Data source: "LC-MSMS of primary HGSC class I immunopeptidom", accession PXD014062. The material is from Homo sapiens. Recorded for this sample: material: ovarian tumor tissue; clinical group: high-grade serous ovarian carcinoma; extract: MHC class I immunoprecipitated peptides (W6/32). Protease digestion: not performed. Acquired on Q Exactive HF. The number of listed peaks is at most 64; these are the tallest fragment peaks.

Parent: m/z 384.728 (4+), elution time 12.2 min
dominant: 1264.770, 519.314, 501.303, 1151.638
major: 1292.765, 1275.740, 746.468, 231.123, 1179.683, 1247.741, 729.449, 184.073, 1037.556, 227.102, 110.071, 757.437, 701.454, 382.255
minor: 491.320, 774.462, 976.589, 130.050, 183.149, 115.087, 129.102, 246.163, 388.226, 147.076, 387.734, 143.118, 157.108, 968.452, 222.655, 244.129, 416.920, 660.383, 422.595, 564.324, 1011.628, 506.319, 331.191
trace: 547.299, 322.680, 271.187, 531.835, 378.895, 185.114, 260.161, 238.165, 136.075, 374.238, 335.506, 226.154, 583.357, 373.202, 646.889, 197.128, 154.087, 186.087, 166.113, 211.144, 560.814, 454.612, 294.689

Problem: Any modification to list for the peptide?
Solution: Modifications to report: none.

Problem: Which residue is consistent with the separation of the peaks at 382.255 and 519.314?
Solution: Taking the difference yields 137.059, in agreement with histidine (H), residue mass 137.059.

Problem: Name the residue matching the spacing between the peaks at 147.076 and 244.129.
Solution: The step is 97.053; proline (P) has residue mass 97.053 and matches it.

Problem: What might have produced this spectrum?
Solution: RPKHPIKHQGLPQ (0.99)

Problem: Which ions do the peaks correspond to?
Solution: 110.071 [immonium H], 130.050 [y1-NH3], 147.076 [y1], 183.149 [int PI-CO], 186.087 [int QG], 211.144 [int PI], 226.154 [int PK], 227.102 [y2-NH3], 244.129 [y2], 260.161 [b4(2+)], 382.255 [b3], 491.320 [a4], 501.303 [b4-H2O], 519.314 [b4], 646.889 [b11(2+)], 701.454 [a6], 729.449 [b6], 976.589 [b8-H2O], 1179.683 [b10], 1264.770 [a11], 1275.740 [b11-NH3], 1292.765 [b11]

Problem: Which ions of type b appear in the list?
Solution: b3, b4, b6, b10 and b11.

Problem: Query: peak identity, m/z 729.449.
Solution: The ion b6 gives the peak at m/z 729.449; it corresponds to the first 6 residues (RPKHPI), charge 1+.

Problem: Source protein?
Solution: Alpha-S1-casein (CSN1S1, P02662, Bos taurus), residues 16 to 28.